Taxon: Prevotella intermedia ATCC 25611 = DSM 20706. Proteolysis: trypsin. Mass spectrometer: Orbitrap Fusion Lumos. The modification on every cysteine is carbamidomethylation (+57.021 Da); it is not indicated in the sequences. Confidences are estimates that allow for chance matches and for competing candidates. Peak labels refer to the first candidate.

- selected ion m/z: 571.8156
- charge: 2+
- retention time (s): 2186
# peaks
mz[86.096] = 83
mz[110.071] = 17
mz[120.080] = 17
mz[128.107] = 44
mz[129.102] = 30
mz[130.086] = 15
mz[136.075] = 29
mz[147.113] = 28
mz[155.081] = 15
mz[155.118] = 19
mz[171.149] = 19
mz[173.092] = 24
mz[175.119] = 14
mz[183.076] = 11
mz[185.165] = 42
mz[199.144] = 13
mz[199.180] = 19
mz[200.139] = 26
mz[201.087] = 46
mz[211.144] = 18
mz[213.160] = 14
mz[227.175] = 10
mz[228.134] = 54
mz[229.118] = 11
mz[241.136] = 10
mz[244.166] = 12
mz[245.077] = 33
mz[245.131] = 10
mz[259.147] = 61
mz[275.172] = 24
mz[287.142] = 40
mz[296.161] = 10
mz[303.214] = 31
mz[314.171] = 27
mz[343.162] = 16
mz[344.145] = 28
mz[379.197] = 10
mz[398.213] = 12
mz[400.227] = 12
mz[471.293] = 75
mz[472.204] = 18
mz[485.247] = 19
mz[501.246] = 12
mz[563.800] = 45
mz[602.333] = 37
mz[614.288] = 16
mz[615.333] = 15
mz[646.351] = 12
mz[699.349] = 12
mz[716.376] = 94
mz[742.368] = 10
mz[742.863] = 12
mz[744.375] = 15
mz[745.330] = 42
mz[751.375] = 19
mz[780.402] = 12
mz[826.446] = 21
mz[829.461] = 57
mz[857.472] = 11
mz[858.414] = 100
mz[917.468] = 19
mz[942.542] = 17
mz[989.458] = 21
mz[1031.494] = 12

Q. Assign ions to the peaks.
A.
y1 147.113
y3 275.172
y5 471.293
y6 602.333
y7 716.376
y8 829.461
y9 942.542
b2 201.087
b3 314.171
y1-H2O 129.102
y1-NH3 130.086
y2-H2O 200.139
y7-NH3 699.349
b2-H2O 183.076
b3-H2O 296.161
b7-H2O 751.375
a2 173.092
int VGA 228.134
L/I immonium 86.096

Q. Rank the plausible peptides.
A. EALLNMPVGAK, probability 0.99

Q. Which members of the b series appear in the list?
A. b2 and b3.

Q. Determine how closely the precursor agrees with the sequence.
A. We calculate m/z 571.8155, so the error is +0.1 ppm.

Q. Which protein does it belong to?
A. Peptidyl-prolyl cis-trans isomerase (CUC04_07050, A0A2G9IHC6), residues 239 to 249 (other genes whose proteins hold it: 11).